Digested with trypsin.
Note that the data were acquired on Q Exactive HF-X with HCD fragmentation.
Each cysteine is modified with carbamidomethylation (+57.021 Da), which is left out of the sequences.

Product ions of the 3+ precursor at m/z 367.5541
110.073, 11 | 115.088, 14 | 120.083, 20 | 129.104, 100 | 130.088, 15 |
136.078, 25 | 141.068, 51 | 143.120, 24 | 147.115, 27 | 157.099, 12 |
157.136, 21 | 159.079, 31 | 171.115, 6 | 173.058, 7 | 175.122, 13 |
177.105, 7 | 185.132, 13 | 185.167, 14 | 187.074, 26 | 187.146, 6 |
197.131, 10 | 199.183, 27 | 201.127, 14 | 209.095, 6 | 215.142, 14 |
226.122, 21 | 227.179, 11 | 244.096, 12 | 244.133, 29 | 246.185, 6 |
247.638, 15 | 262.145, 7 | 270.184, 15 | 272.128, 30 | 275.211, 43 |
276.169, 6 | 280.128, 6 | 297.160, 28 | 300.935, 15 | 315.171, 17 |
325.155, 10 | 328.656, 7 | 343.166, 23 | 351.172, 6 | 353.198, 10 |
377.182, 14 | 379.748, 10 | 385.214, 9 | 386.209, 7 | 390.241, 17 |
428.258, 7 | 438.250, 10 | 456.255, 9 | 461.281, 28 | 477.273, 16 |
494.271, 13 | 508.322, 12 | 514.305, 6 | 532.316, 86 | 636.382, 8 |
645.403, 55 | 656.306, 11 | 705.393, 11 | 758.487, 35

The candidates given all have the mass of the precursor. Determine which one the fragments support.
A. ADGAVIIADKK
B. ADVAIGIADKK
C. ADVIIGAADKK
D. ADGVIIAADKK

(D)

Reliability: very high
Fragment annotation: 129.104 -> y1-H2O, 130.088 -> y1-NH3, 147.115 -> y1, 159.079 -> a2, 187.074 -> b2, 244.096 -> b3, 270.184 -> int GVI, 272.128 -> int DGV, 275.211 -> y2, 315.171 -> a4, 325.155 -> b4-H2O, 343.166 -> b4, 379.748 -> y7++, 385.214 -> int DGVI, 386.209 -> int AADK, 390.241 -> y3, 428.258 -> a5, 456.255 -> b5, 461.281 -> y4, 514.305 -> y5-H2O, 532.316 -> y5, 645.403 -> y6, 758.487 -> y7